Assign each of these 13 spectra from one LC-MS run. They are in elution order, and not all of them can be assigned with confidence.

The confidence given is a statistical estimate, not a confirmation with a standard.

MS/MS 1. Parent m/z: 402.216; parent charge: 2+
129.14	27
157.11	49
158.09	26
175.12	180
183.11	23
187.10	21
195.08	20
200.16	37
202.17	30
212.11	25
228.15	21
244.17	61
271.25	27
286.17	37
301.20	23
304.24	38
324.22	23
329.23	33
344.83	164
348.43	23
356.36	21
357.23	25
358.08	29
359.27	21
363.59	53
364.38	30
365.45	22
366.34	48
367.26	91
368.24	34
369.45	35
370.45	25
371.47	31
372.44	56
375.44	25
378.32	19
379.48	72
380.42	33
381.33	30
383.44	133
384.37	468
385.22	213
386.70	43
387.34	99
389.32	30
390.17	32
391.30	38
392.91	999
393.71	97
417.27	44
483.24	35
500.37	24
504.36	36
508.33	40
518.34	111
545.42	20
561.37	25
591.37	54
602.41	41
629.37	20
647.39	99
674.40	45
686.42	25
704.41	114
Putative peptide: VGQ(deam)TIER, probability 0.99
Mods: deamidation on Q3
Molecular formula: C33H58N10O13
Share of listed intensity explained: 40%
Matched peaks: 129.14: a2; 175.12: y1; 304.24: y2; 387.34: b4; 392.91: precursor-H2O++; 417.27: y3; 483.24: b5-NH3; 518.34: y4; 647.39: y5; 686.42: y6-H2O; 704.41: y6

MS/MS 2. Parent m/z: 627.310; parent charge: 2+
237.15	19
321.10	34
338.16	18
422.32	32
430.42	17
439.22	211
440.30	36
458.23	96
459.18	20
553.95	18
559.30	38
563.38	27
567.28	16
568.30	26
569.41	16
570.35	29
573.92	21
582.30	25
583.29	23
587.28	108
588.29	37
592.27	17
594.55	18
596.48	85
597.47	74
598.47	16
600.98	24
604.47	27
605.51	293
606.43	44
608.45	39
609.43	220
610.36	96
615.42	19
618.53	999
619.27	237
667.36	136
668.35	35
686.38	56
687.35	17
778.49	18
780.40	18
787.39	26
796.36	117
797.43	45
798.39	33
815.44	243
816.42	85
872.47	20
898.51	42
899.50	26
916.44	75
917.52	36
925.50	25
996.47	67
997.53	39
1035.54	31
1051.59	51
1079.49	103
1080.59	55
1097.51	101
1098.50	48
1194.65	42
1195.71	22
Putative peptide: RTAQ(deam)EVETYR, probability 0.98
Mods: deamidation on Q4
Molecular formula: C52H84N16O20
Share of listed intensity explained: 68%
Matched peaks: 321.10: y2-NH3; 338.16: y2; 439.22: y3; 458.23: b4; 459.18: b4 isotope; 559.30: a5; 568.30: y4; 570.35: b5-NH3; 587.28: b5; 588.29: b5 isotope; 618.53: precursor-H2O++; 619.27: precursor-NH3++; 667.36: y5; 686.38: b6; 687.35: b6 isotope; 787.39: a7; 796.36: y6; 815.44: b7; 816.42: b7 isotope; 898.51: b8-H2O; 916.44: b8; 917.52: b8 isotope; 925.50: y7; 996.47: y8; 997.53: y8 isotope; 1051.59: a9; 1079.49: b9; 1080.59: b9 isotope; 1097.51: y9; 1098.50: y9 isotope

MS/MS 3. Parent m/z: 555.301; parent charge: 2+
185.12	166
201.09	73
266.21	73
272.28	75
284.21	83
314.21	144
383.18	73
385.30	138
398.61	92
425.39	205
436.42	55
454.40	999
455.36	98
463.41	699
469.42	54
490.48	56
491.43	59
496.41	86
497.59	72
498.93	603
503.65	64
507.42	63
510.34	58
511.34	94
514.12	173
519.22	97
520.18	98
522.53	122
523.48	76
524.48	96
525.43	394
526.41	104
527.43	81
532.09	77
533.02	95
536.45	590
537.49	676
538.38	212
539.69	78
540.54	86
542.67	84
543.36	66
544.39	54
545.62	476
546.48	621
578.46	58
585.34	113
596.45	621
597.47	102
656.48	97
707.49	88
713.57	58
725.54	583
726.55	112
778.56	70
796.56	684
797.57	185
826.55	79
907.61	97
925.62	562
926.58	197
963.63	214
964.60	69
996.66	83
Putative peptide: LAQ(deam)AEAAGLHK, probability 0.99
Mods: deamidation on Q3
Molecular formula: C48H80N14O16
Share of listed intensity explained: 67%
Matched peaks: 185.12: b2; 266.21: y2-H2O; 284.21: y2; 314.21: b3; 385.30: b4; 436.42: y4-H2O; 454.40: y4; 455.36: y4 isotope; 463.41: y9++; 496.41: b5-H2O; 498.93: y10++; 507.42: y5-H2O; 525.43: y5; 526.41: y5 isotope; 546.48: precursor-H2O++; 578.46: y6-H2O; 585.34: b6; 596.45: y6; 597.47: y6 isotope; 656.48: b7; 707.49: y7-H2O; 713.57: b8; 725.54: y7; 726.55: y7 isotope; 778.56: y8-H2O; 796.56: y8; 797.57: y8 isotope; 826.55: b9; 907.61: y9-H2O; 925.62: y9; 926.58: y9 isotope; 963.63: b10; 964.60: b10 isotope; 996.66: y10

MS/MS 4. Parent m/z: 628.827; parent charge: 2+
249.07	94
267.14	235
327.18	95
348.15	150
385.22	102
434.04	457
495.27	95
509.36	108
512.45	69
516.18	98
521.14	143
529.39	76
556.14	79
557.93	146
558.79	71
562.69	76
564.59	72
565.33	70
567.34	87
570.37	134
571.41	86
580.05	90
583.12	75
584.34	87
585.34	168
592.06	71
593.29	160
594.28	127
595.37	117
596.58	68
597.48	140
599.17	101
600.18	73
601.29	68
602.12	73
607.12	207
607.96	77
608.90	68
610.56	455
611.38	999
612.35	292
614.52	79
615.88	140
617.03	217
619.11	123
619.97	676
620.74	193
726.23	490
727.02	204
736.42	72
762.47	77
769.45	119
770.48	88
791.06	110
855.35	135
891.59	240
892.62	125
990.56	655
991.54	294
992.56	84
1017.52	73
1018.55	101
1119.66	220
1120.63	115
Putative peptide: HQ(deam)VEQLSSSLK, probability 0.99
Mods: deamidation on Q2
Molecular formula: C53H89N15O20
Share of listed intensity explained: 34%
Matched peaks: 249.07: b2-H2O; 267.14: b2; 348.15: b3-H2O; 434.04: y4; 495.27: b4; 521.14: y5; 619.97: precursor-H2O++; 736.42: b6; 762.47: y7; 891.59: y8; 892.62: y8 isotope; 990.56: y9; 991.54: y9 isotope; 1119.66: y10; 1120.63: y10 isotope

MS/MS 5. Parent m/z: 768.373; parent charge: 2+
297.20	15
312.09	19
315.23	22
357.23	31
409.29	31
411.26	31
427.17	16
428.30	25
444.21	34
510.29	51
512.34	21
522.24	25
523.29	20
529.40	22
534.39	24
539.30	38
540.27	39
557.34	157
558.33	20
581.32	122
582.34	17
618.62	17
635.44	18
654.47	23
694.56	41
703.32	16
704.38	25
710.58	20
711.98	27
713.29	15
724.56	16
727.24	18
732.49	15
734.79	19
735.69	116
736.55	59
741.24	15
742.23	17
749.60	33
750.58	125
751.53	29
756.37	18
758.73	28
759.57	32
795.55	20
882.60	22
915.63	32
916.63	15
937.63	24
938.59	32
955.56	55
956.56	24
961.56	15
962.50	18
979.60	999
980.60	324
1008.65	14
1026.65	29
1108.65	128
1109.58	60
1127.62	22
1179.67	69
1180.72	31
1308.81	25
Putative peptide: LNEAQ(deam)PSTIATSM(ox)R, probability 0.99
Mods: deamidation on Q5 and oxidation on M13
Molecular formula: C62H106N18O25S
Share of listed intensity explained: 72%
Matched peaks: 357.23: b3; 409.29: y3; 411.26: b4-NH3; 428.30: b4; 510.29: y4; 529.40: a5; 539.30: b5-H2O; 540.27: b5-NH3; 557.34: b5; 558.33: b5 isotope; 581.32: y5; 582.34: y5 isotope; 654.47: b6; 694.56: y6; 711.98: y13++; 759.57: precursor-H2O++; 882.60: y8; 937.63: b9-H2O; 938.59: b9-NH3; 955.56: b9; 956.56: b9 isotope; 979.60: y9; 980.60: y9 isotope; 1026.65: b10; 1108.65: y10; 1127.62: b11; 1179.67: y11; 1180.72: y11 isotope; 1308.81: y12

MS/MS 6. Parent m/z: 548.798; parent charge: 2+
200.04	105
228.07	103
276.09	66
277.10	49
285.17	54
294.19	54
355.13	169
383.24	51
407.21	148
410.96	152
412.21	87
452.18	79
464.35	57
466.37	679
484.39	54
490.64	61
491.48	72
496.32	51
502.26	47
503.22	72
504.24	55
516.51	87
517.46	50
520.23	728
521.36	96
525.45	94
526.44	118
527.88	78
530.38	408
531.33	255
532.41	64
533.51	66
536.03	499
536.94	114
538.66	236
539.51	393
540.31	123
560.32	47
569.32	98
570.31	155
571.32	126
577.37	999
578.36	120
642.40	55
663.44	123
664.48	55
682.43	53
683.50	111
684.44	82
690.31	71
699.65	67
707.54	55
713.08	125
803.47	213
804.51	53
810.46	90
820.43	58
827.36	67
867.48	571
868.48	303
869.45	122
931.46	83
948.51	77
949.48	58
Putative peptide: RLHGLPEQF, probability 0.99
Mods: none
Molecular formula: C50H77N15O13
Share of listed intensity explained: 42%
Matched peaks: 276.09: y2-H2O; 294.19: y2; 407.21: b3; 464.35: b4; 466.37: b8++; 502.26: y4-H2O; 503.22: y4-NH3; 520.23: y4; 521.36: y4 isotope; 539.51: precursor-H2O++; 560.32: b5-NH3; 577.37: b5; 578.36: b5 isotope; 690.31: y6; 803.47: b7; 804.51: b7 isotope; 810.46: y7-NH3; 827.36: y7; 931.46: b8

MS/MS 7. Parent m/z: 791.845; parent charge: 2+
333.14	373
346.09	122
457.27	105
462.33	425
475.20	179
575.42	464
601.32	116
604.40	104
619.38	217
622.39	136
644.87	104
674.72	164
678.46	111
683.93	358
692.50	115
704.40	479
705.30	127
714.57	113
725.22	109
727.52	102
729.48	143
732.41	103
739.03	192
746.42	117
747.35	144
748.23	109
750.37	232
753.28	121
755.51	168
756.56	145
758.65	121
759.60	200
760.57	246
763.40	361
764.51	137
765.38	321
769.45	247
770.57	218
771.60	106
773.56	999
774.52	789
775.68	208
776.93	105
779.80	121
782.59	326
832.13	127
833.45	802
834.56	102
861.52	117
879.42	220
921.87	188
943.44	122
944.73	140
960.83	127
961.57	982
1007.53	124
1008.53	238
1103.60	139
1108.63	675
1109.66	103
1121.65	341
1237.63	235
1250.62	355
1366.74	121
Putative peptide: SEQ(deam)EFQEQ(deam)LESAR, probability 0.99
Mods: deamidation on Q3 and deamidation on Q8
Molecular formula: C65H99N17O29
Share of listed intensity explained: 54%
Matched peaks: 333.14: y3; 346.09: b3; 457.27: b4-H2O; 462.33: y4; 475.20: b4; 575.42: y5; 604.40: b5-H2O; 619.38: y10++; 622.39: b5; 683.93: y11++; 704.40: y6; 705.30: y6 isotope; 732.41: b6-H2O; 750.37: b6; 782.59: precursor-H2O++; 833.45: y7; 834.56: y7 isotope; 861.52: b7-H2O; 879.42: b7; 961.57: y8; 1008.53: b8; 1103.60: b9-H2O; 1108.63: y9; 1109.66: y9 isotope; 1121.65: b9; 1237.63: y10; 1250.62: b10; 1366.74: y11

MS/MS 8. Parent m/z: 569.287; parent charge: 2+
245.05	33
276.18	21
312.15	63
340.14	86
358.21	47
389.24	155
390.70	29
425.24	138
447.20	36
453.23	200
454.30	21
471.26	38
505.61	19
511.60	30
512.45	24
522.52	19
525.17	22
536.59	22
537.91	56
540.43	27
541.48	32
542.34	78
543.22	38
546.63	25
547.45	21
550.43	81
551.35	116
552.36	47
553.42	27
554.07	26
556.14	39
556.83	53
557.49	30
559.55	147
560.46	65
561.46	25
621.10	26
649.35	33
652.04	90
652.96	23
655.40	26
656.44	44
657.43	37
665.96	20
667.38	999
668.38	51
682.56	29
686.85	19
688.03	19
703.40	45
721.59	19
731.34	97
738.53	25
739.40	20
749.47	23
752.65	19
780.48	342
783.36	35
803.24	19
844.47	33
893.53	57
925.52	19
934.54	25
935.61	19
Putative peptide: EDILN(deam)YLEK, probability 0.98
Mods: deamidation on N5
Molecular formula: C51H80N10O19
Share of listed intensity explained: 54%
Matched peaks: 245.05: b2; 276.18: y2; 340.14: b3-H2O; 358.21: b3; 389.24: y3; 453.23: b4-H2O; 454.30: b4-H2O isotope; 471.26: b4; 649.35: y5-H2O; 667.38: y5; 668.38: y5 isotope; 731.34: b6-H2O; 749.47: b6; 780.48: y6; 844.47: b7-H2O; 893.53: y7

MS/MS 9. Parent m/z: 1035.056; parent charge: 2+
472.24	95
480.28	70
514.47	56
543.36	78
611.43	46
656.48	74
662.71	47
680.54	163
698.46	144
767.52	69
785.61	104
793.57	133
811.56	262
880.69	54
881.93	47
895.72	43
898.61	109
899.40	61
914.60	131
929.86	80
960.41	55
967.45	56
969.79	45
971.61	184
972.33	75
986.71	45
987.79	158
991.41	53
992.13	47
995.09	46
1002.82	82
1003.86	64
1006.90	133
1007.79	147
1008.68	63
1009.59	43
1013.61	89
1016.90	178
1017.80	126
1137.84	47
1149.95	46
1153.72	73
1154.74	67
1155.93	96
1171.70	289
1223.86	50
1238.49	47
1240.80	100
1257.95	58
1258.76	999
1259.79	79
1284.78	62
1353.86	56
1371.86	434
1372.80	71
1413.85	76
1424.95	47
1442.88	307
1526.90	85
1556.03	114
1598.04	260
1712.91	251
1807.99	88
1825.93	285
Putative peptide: LAESLLALSQQ(deam)EELADLPK, probability 0.80; LAESLLALSQ(deam)QEELADLPK, probability 0.20
Matched peaks (best match): 472.24: y4; 514.47: b5; 543.36: y5; 656.48: y6; 680.54: b7-H2O; 698.46: b7; 767.52: y7-H2O; 785.61: y7; 793.57: b8-H2O; 811.56: b8; 880.69: b9-H2O; 898.61: b9; 914.60: y8; 1137.84: b11-H2O; 1153.72: y10-H2O; 1155.93: b11; 1171.70: y10; 1240.80: y11-H2O; 1258.76: y11; 1259.79: y11 isotope; 1284.78: b12; 1353.86: y12-H2O; 1371.86: y12; 1372.80: y12 isotope; 1413.85: b13; 1424.95: y13-H2O; 1442.88: y13; 1526.90: b14; 1556.03: y14; 1598.04: b15; 1712.91: b16; 1807.99: b17-H2O; 1825.93: b17

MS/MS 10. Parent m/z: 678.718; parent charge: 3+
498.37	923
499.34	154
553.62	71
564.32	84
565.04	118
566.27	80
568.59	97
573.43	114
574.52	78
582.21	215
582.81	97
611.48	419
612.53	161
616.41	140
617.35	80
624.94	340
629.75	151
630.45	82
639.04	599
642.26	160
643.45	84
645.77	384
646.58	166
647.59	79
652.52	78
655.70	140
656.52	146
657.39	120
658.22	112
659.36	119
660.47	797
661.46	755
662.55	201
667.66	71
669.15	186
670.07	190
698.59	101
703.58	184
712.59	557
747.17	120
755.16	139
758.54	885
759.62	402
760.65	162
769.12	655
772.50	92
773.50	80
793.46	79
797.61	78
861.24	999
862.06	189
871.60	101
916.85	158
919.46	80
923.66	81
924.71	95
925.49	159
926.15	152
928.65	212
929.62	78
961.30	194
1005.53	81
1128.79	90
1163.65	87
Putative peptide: IAQ(deam)PGDHVSVTGIFLPILR, probability 0.90
Mods: deamidation on Q3
Molecular formula: C94H152N24O26
Share of listed intensity explained: 49%
Matched peaks: 498.37: y4; 499.34: y4 isotope; 553.62: b11++; 565.04: y10++; 611.48: y5; 612.53: y5 isotope; 639.04: b13++; 712.59: b14++; 758.54: y6; 759.62: y6 isotope; 769.12: b15++; 861.24: y16++; 871.60: y7; 925.49: y17++; 928.65: y8; 929.62: y8 isotope; 961.30: y18++; 1005.53: b10; 1128.79: y10; 1163.65: b12

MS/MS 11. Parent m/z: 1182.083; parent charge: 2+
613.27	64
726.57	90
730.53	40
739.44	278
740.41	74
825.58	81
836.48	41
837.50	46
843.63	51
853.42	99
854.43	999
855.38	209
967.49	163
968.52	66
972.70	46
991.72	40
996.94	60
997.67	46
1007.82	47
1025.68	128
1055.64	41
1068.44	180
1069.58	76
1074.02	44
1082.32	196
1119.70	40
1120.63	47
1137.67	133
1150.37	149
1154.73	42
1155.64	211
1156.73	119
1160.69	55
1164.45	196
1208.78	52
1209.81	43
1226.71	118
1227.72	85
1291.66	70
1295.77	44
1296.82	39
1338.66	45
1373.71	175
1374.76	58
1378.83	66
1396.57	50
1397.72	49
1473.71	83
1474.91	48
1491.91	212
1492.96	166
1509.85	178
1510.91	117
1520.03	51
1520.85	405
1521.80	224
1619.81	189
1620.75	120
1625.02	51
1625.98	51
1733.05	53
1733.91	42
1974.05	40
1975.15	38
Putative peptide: SLLGPYLVFM(ox)ASTIN(deam)GYEGTGR, probability 0.95
Mods: oxidation on M10 and deamidation on N15
Molecular formula: C106H163N25O34S
Share of listed intensity explained: 80%
Matched peaks: 726.57: b7-H2O; 739.44: y7; 740.41: y7 isotope; 825.58: b8-H2O; 836.48: y8-H2O; 837.50: y8-NH3; 843.63: b8; 854.43: y8; 855.38: y8 isotope; 967.49: y9; 968.52: y9 isotope; 972.70: b9-H2O; 1025.68: y19++; 1068.44: y10; 1069.58: y10 isotope; 1082.32: y20++; 1119.70: b10-H2O; 1120.63: b10-NH3; 1137.67: b10; 1155.64: y11; 1156.73: y11 isotope; 1208.78: b11; 1209.81: b11 isotope; 1226.71: y12; 1227.72: y12 isotope; 1295.77: b12; 1296.82: b12 isotope; 1373.71: y13; 1374.76: y13 isotope; 1378.83: b13-H2O; 1491.91: b14-H2O; 1492.96: b14-H2O isotope; 1509.85: b14; 1510.91: b14 isotope; 1520.85: y14; 1521.80: y14 isotope; 1619.81: y15; 1620.75: y15 isotope; 1625.02: b15; 1625.98: b15 isotope; 1974.05: b18; 1975.15: b18 isotope

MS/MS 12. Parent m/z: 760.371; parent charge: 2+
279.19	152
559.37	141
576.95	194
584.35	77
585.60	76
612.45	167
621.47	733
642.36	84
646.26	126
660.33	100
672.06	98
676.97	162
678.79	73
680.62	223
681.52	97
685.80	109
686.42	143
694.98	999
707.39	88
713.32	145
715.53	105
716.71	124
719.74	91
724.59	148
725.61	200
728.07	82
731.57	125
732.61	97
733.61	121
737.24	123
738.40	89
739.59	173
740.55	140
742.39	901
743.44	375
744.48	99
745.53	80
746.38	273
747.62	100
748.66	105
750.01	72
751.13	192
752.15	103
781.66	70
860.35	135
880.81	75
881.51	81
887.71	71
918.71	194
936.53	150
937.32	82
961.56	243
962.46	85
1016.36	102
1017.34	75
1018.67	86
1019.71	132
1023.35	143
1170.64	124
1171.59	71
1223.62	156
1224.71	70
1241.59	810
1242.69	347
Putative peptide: LSASSLTM(ox)ESFAFL, probability 0.99
Mods: oxidation on M8
Molecular formula: C68H106N14O23S
Share of listed intensity explained: 27%
Matched peaks: 279.19: y2; 559.37: b6; 584.35: y5; 642.36: b7-H2O; 660.33: b7; 713.32: y6; 860.35: y7; 936.53: b9; 961.56: y8; 962.46: y8 isotope; 1023.35: b10; 1170.64: b11; 1171.59: b11 isotope; 1223.62: b12-H2O; 1224.71: b12-H2O isotope; 1241.59: b12; 1242.69: b12 isotope

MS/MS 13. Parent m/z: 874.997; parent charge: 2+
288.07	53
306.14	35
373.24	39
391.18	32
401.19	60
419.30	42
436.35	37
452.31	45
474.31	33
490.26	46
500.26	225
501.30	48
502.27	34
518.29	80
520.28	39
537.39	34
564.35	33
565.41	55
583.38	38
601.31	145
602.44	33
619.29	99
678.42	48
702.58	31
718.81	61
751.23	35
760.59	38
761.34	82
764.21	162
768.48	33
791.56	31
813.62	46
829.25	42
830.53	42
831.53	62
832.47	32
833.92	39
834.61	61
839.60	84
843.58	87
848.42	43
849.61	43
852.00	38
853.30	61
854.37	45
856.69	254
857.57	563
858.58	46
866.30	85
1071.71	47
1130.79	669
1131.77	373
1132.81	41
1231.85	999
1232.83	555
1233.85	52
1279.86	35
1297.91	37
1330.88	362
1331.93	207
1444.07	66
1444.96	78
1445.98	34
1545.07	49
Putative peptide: GM(ox)TLVTPLQ(deam)LLLFASK, probability 0.90
Mods: oxidation on M2 and deamidation on Q9
Molecular formula: C81H137N17O23S
Share of listed intensity explained: 66%
Matched peaks: 306.14: b3; 401.19: b4-H2O; 419.30: b4; 452.31: y4; 490.26: a5; 500.26: b5-H2O; 518.29: b5; 565.41: y5; 601.31: b6-H2O; 602.44: b6-H2O isotope; 619.29: b6; 678.42: y6; 764.21: y14-H2O++; 791.56: y7; 866.30: precursor-H2O++; 1071.71: b10; 1130.79: y10; 1131.77: y10 isotope; 1231.85: y11; 1232.83: y11 isotope; 1279.86: b12-H2O; 1297.91: b12; 1330.88: y12; 1331.93: y12 isotope; 1444.07: y13; 1444.96: b13; 1445.98: b13 isotope; 1545.07: y14

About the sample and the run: Sample from Homo sapiens. The protease used was trypsin. Fragment masses are of low resolution, good to about 0.5 m/z.